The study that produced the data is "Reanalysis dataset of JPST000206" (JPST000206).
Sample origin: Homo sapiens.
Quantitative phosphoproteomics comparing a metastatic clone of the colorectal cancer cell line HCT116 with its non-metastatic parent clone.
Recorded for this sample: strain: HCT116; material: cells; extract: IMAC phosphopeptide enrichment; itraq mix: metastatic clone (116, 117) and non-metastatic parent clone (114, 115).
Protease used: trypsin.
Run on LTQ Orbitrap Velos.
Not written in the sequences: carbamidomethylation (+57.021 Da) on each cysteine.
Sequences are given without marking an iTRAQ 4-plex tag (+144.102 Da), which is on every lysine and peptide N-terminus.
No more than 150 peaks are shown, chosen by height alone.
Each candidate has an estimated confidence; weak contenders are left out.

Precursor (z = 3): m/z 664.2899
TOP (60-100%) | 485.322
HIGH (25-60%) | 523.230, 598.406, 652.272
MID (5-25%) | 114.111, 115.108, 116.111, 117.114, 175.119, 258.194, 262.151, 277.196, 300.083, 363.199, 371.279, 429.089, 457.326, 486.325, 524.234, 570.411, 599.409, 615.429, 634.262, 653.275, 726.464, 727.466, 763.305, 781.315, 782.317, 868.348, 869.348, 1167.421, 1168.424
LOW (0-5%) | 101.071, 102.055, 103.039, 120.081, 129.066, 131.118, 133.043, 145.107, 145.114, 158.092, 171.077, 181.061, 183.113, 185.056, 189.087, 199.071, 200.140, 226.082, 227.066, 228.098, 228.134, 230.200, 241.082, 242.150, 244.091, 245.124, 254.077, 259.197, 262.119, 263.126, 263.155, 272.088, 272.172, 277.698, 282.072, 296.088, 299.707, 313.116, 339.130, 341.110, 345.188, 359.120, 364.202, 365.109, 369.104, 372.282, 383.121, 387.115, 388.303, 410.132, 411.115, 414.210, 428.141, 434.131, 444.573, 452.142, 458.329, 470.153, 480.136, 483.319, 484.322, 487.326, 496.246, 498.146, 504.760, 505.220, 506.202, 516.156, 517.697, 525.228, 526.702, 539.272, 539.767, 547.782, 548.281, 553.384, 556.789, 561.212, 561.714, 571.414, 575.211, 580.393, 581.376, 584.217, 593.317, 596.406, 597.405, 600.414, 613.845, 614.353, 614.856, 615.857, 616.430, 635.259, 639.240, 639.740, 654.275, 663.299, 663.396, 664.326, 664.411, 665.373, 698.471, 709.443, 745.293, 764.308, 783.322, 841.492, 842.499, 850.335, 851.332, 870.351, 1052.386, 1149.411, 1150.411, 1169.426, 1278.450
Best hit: LLNLQDS(ph)DSEECTSR, probability 95%
Formula: C73[13C]3H128N22[15N]O35PS
Share of listed intensity explained: 76%
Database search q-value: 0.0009
Protein match: Enhancer of polycomb homolog 2 (EPC2, Q52LR7)
Protein positions: 532-546
Observed mass: 1989.848 Da
Annotated peaks: 101.071 -> imm. Q; 102.055 -> imm. E; 114.111 -> reporter; 115.108 -> reporter; 116.111 -> reporter; 117.114 -> reporter; 133.043 -> imm. C(cam); 145.107 -> whole tag; 158.092 -> y(1)-NH3; 171.077 -> internal TS-H2O; 175.119 -> y(1); 189.087 -> internal TS; 200.140 -> internal LN-CO; 228.134 -> internal LN; 230.200 -> a(1); 242.150 -> internal LQ; 244.091 -> internal QD; 245.124 -> y(2)-NH3; 258.194 -> b(1); 259.197 -> b(1) 13C; 262.119 -> y(4)(2+); 262.151 -> y(2); 263.155 -> y(2) 13C; 345.188 -> y(3)-H2O; 363.199 -> y(3); 364.202 -> y(3) 13C; 371.279 -> b(2); 372.282 -> b(2) 13C; 457.326 -> a(3); 458.329 -> a(3) 13C; 485.322 -> b(3); 486.325 -> b(3) 13C; 487.326 -> b(3) 13C2; 505.220 -> y(4)-H2O; 506.202 -> y(4)-NH3; 523.230 -> y(4); 524.234 -> y(4) 13C; 525.228 -> y(4) 13C2; 526.702 -> y(9)-H3PO4(2+); 570.411 -> a(4); 571.414 -> a(4) 13C; 580.393 -> b(4)-H2O; 581.376 -> b(4)-NH3; 584.217 -> y(10)-H3PO4(2+); 598.406 -> b(4); 599.409 -> b(4) 13C; 600.414 -> b(4) 13C2; 634.262 -> y(5)-H2O; 635.259 -> y(5)-H2O 13C; 652.272 -> y(5); 653.275 -> y(5) 13C; 654.275 -> y(5) 13C2; 698.471 -> a(5); 709.443 -> b(5)-NH3; 726.464 -> b(5); 727.466 -> b(5) 13C; 763.305 -> y(6)-H2O; 764.308 -> y(6)-H2O 13C; 781.315 -> y(6); 782.317 -> y(6) 13C; 783.322 -> y(6) 13C2; 841.492 -> b(6); 842.499 -> b(6) 13C; 850.335 -> y(7)-H2O; 851.332 -> y(7)-H2O 13C; 868.348 -> y(7); 869.348 -> y(7) 13C; 870.351 -> y(7) 13C2; 1167.421 -> y(10)-H3PO4; 1168.424 -> y(10)-H3PO4 13C; 1169.426 -> y(10)-H3PO4 13C2